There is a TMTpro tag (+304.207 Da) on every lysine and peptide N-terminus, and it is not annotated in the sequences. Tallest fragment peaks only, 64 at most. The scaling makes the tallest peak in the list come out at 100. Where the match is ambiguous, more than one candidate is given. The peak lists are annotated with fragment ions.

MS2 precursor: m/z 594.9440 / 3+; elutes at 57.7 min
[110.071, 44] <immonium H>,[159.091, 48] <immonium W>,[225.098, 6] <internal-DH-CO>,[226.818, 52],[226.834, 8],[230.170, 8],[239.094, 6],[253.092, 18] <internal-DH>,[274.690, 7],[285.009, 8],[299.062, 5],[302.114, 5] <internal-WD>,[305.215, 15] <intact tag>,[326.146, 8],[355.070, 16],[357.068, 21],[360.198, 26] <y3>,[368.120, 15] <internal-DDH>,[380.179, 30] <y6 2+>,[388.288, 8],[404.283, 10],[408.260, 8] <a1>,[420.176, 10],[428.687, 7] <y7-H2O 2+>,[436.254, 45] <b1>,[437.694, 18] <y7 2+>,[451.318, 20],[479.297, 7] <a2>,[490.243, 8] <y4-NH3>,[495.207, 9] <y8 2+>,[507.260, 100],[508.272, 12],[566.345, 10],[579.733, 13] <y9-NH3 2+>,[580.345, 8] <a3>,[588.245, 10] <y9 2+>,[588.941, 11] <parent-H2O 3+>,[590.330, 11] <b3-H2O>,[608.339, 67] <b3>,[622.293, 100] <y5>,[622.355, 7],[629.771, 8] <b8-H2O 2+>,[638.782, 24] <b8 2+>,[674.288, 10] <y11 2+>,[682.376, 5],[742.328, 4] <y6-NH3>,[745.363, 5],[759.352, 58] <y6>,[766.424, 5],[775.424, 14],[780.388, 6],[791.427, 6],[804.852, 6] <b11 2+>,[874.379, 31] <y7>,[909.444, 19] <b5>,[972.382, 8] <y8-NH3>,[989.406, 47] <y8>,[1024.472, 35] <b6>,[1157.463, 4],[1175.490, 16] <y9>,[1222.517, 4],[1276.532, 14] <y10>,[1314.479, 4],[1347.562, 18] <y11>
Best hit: MATWDDHDFGQR (near certain)
Modified residues: only the fixed ones; Calculated monoisotopic mass: 1781.8116 Da; Precursor mass error: -0.8 ppm; Cleavages seen: 10 of 11; Organism: Bdellovibrio bacteriovorus; Measured neutral mass: 1781.810 Da; Stretches of unproven order: G10-Q11

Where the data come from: The protease used was trypsin. The spectra were recorded on Orbitrap Fusion Lumos.